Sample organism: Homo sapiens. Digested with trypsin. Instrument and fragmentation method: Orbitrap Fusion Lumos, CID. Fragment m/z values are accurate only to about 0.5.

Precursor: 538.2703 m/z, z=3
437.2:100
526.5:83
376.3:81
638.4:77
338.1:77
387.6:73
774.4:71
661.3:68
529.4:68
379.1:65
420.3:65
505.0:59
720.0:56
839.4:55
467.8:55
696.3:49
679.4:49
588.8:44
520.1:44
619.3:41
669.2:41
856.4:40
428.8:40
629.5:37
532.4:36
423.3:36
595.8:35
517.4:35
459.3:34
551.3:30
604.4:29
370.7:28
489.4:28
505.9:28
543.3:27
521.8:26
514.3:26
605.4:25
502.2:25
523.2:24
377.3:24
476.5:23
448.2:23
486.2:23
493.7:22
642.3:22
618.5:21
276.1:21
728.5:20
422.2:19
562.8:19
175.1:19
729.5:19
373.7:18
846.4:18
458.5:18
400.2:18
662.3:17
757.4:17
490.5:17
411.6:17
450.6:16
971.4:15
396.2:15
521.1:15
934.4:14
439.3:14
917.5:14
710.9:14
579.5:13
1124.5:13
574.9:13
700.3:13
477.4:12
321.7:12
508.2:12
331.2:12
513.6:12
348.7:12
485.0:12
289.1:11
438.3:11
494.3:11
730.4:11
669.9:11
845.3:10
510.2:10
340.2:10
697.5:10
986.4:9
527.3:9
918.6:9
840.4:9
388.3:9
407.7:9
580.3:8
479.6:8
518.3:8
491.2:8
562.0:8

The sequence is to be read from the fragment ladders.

The 3+ precursor at m/z 538.2703 corresponds to a neutral mass of 1611.789 Da.

y ladder (C-terminus first), start = water + proton (19.018):
y1 175.1: +156.1 = R
y2 276.1: +101.0 = T
y3 423.3: +147.2 = F
y4 551.3: +128.0 = Q
y5 679.4: +128.1 = Q
y6 839.4: +160.0 = C(+57.02)
y 1124.5: +285.1 = tentatively E + R, or V + W, order unknown
Whole peptide (MH+) minus the last y ion: 488.3 = tentatively C(+57.02) + V, or M + Q, after taking off the terminal +229.16, order unknown

The b ions, taken from the N-terminus, build up from a proton (1.007):
b1 331.2: +330.2 = T with the terminal +229.16
b3 489.4: +158.2 = tentatively A + S, or G + T, order unknown
b5 661.3: +171.9 = tentatively A + T, or D + G, order unknown
b6 774.4: +113.1 = L/I
b7 934.4: +160.0 = C(+57.02)

Together the steps give [+229.1629]-T<158.2><171.9>LC[+57.0215]QQFTR, with each open stretch written as its mass. Each L may be isoleucine.

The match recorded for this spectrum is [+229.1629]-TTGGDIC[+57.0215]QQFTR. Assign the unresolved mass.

TG accounts for the 158.2 gap (calc. 158.069).
GD accounts for the 171.9 gap (calc. 172.048).
Total: 1611.788 Da calculated, 1611.789 Da from the precursor.

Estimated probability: 99%
Assigned peaks: 175.1 is y1, 276.1 is y2, 331.2 is b1, 387.6 is b6++, 420.3 is y6++, 423.3 is y3, 467.8 is b7++, 489.4 is b3, 551.3 is y4, 562.8 is y9++, 595.8 is b9++, 661.3 is b5, 662.3 is b5 M+1, 669.2 is b10++, 679.4 is y5, 720.0 is b11++, 774.4 is b6, 839.4 is y6, 840.4 is y6 M+1, 934.4 is b7, 1124.5 is y9